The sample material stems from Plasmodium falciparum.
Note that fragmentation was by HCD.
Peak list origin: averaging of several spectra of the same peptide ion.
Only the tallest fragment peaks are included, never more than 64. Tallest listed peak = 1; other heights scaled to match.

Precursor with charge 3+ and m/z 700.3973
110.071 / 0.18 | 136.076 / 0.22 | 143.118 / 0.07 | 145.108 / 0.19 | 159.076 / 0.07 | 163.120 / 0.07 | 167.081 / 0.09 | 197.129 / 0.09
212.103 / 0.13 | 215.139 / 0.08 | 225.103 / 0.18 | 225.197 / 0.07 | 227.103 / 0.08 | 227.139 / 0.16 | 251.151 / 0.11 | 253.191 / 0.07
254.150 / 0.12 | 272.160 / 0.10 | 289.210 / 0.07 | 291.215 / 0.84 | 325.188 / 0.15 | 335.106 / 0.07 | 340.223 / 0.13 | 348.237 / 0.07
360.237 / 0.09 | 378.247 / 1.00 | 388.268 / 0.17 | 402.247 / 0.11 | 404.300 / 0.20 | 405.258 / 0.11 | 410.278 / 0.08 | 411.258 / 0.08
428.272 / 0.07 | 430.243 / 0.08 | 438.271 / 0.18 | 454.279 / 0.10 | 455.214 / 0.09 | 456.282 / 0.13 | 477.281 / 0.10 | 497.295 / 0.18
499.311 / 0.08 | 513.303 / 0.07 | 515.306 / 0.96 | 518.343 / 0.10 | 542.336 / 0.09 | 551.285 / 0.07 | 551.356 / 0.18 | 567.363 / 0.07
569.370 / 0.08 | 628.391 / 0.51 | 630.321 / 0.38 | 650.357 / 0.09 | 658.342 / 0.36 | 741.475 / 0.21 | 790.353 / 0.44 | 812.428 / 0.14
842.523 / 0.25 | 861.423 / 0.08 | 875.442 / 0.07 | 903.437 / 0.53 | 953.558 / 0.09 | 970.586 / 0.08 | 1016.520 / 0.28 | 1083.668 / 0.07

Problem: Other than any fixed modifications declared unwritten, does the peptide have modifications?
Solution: Yes. Modification list: an iTRAQ 4-plex tag on the N-terminus, carbamidomethylation on C5 and an iTRAQ 4-plex tag on K15.

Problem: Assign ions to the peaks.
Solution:
291.215,y1
378.247,y2
628.391,y4
741.475,y5
842.523,y6
970.586,y7
1083.668,y8
542.336,y8(2+)
630.321,b4
790.353,b5
903.437,b6
1016.520,b7
360.237,y2-18
497.295,y3-18
953.558,y7-17
477.281,y7-17(2+)
875.442,a6
197.129,int. TL-18
215.139,int. TL
225.103,int. HS
251.151,int. LH
456.282,int. ILQT
110.071,Imm-H
145.108,intact tag

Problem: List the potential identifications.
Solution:
#1 [iTRAQ4plex]-QLEDC[Carbamidomethyl]LILQTLLHSK[iTRAQ4plex], very high

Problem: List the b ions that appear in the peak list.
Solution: b4, b5, b6 and b7.

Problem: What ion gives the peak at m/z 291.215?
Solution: Assignment for m/z 291.215: y1, i.e. the last residue (K), charge 1+.